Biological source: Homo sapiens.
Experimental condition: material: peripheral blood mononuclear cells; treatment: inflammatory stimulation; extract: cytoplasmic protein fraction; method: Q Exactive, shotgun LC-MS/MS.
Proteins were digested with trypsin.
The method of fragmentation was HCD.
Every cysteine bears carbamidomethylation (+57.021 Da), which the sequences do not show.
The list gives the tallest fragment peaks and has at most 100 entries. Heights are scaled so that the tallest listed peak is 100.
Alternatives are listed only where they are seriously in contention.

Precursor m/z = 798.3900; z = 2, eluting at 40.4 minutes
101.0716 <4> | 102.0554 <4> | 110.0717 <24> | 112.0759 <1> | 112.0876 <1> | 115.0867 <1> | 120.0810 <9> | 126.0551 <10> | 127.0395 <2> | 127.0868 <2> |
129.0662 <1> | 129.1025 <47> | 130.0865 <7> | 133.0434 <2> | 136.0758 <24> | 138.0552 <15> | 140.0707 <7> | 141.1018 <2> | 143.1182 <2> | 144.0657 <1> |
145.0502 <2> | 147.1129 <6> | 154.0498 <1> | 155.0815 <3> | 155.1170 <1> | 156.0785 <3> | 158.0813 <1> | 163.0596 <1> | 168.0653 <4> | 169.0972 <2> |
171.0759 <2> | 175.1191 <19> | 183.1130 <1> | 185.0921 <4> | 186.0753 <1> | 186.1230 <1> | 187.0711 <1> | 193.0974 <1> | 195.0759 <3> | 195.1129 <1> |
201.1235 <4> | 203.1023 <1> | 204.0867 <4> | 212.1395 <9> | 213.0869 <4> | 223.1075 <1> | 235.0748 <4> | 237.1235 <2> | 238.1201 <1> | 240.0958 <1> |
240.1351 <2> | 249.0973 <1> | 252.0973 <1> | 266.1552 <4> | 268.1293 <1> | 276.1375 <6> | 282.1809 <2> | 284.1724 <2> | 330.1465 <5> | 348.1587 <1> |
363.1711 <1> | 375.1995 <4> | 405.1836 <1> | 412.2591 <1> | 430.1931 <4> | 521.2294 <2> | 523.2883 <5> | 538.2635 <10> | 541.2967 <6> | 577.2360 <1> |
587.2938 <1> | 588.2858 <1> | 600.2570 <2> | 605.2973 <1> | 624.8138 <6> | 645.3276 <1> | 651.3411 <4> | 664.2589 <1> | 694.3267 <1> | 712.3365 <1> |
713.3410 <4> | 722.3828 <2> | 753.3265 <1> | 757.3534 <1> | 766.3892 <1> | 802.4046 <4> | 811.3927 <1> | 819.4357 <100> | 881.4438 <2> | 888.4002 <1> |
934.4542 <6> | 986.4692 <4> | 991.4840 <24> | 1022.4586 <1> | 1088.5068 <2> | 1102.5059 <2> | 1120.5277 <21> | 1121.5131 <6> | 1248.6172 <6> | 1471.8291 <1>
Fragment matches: 175.1191 (y1 +R), 375.1995 (y3 +AE), 538.2635 (y4 +Y), 651.3411 (y5 +I), 722.3828 (y6 +A), 819.4357 (y7 +P), 934.4542 (y8 +D), 991.4840 (y9 +G), 1120.5277 (y10 +E), 1248.6172 (y11 +K), 624.8138 (y11²⁺), 201.1235 (b2 +LS), 348.1587 (b3 +M[Oxidation]), 605.2973 (b5 +KE), 802.4046 (y7-NH3), 1102.5059 (y10-H2O), 183.1130 (b2-H2O), 330.1465 (b3-H2O), 541.2967 (b5-CH4SO), 713.3410 (b7-CH4SO), 766.3892 (p-CH4SO²⁺), 141.1018 (int. PA-CO), 169.0972 (int. PA), 185.0921 (int. DP-CO), 187.0711 (int. EG), 213.0869 (int. DP), 235.0748 (int. SM[Oxidation]), 276.1375 (int. M[Oxidation]K), 282.1809 (int. PAI), 363.1711 (int. SM[Oxidation]K), 430.1931 (int. KEGD), 645.3276 (int. PAIYAE), 102.0554 (immonium E), 112.0876 (immonium R-NH3), 136.0758 (immonium Y)
Match: LSM[Oxidation]KEGDPAIYAER, probability 99%
Chemical formula: C68H110N18O24S
Calculated mass: 1594.7661 Da
Explained intensity: 55%
Backbone bonds with an ion: 11 of 13
Taxon: Homo sapiens
Observed mass: 1594.765 Da
Residues whose order the peaks leave open: L1-S2, A12-E13